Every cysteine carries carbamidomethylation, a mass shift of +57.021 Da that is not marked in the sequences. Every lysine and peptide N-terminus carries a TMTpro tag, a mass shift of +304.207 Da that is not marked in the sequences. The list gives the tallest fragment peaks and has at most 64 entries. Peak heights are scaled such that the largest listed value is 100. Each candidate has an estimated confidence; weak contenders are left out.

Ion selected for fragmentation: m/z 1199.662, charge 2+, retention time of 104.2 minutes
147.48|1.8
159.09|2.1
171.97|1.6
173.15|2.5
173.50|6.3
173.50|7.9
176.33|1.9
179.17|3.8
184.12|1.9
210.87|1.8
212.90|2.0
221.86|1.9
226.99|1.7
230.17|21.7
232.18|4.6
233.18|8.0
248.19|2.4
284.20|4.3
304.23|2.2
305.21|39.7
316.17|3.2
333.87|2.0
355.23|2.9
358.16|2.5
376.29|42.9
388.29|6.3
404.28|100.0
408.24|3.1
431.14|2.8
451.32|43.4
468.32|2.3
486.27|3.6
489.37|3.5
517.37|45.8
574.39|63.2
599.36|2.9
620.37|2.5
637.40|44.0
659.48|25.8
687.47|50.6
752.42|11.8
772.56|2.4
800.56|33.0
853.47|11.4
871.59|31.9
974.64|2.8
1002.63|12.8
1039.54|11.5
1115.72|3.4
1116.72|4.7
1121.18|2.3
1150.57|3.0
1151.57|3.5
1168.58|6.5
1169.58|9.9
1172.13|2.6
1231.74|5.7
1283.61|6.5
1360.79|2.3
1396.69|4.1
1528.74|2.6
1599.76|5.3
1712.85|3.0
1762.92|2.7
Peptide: VLGILAMIDEGETDWK - firm
Mods: only the fixed ones; Molecular formula: C96[13C]14H178N20[15N]4O32S; Theoretical neutral mass: 2397.3111 Da; Intensity explained: 83%; Bonds covered: 14 of 15; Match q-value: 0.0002; Protein match: inorganic diphosphatase (Ppa1, Q499R7); Protein's organism: Rattus norvegicus; Residues the ladder does not order: G11-E12
Assignments:
159.09 imm(W)
284.20 internal LGI
305.21 whole tag
316.17 internal LAM
355.23 internal GILA
358.16 internal IDE
376.29 a_1
404.28 b_1
431.14 internal DEGE
451.32 y_1
489.37 a_2
517.37 b_2
574.39 b_3
620.37 y_2-NH3
637.40 y_2
659.48 a_4
687.47 b_4
752.42 y_3
772.56 a_5
800.56 b_5
853.47 y_4
871.59 b_6
974.64 a_7
1002.63 b_7
1039.54 y_6
1115.72 b_8
1116.72 b_8 isotope
1150.57 y_7-H2O
1151.57 y_7-H2O isotope
1168.58 y_7
1283.61 y_8
1396.69 y_9

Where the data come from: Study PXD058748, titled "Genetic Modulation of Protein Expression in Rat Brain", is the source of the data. organism=Rattus norvegicus. The sample: material: whole brain. The proteins were cleaved with trypsin. The mass spectrometer used was Orbitrap Fusion, with HCD as the fragmentation method.